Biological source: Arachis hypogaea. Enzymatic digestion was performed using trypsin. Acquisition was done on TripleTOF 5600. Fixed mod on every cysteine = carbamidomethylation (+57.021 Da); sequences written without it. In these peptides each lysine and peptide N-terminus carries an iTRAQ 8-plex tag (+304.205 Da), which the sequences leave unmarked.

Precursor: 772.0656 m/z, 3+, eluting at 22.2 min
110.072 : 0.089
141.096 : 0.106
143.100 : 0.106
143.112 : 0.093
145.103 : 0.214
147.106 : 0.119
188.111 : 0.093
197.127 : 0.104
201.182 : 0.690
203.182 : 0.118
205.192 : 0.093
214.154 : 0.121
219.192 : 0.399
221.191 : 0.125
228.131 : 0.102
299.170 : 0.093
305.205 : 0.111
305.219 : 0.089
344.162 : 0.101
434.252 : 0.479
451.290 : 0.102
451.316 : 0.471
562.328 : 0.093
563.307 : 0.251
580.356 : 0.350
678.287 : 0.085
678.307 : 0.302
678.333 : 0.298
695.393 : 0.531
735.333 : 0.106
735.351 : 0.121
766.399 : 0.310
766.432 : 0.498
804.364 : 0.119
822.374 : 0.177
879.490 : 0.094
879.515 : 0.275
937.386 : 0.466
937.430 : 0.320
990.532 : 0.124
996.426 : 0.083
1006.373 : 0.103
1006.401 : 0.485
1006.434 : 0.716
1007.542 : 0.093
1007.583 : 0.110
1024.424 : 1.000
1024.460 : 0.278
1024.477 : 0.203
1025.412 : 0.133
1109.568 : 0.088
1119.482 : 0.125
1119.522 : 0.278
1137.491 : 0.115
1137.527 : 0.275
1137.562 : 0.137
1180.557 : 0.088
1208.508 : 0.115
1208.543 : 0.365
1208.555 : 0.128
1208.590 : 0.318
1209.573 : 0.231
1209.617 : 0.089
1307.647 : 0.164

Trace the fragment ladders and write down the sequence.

Precursor neutral mass is 2313.175 Da (m/z 772.0656, charge state 3+).

With water plus a proton (19.018) as the starting point, the y ladder from the C-terminus reads:
y1 451.316: +432.298 = K(+304.21)
y2 580.356: +129.040 = E
y3 695.393: +115.037 = D
y4 766.432: +71.039 = A
y5 879.515: +113.083 = L/I
y6 1007.583: +128.068 = Q
From the final y ion to the whole peptide (MH+): 1306.60 = a gap (residues unknown)

b-ion series, N-terminus onward, starting at 1.007 (a proton):
b1 434.252: +433.245 = E with the terminal +304.21
b2 563.307: +129.055 = E
b3 678.333: +115.026 = D
b4 735.351: +57.018 = G
b5 822.374: +87.023 = S
b7 1024.424: +202.050 = maybe D + S; order not shown
b8 1137.527: +113.103 = L/I
b9 1208.555: +71.028 = A

Between the cleavages of b 1208.555 and y 1007.583, by the precursor mass: 99.05 = V

Reading, N- to C-terminus: EEDGS{202.050}LAVQLADEK (unresolved stretches are given as masses). Mass does not tell L from I, so L stands for either.

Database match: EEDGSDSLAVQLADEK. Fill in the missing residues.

202.050: DS, 202.059 by calculation
The whole peptide comes to 2313.180 Da, against 2313.175 measured.

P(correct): 99%
Fragment annotation:
b1	434.252
y1	451.316
b2	563.307
y2	580.356
b3	678.333
y3	695.393
b4	735.351
precursor-NH3+++	766.399
y4	766.432
b5-H2O	804.364
b5	822.374
y5	879.515
b6	937.430
y6-NH3	990.532
b7-H2O	1006.434
y6	1007.583
b7	1024.424
b8-H2O	1119.522
b8	1137.527
b9	1208.555
b10	1307.647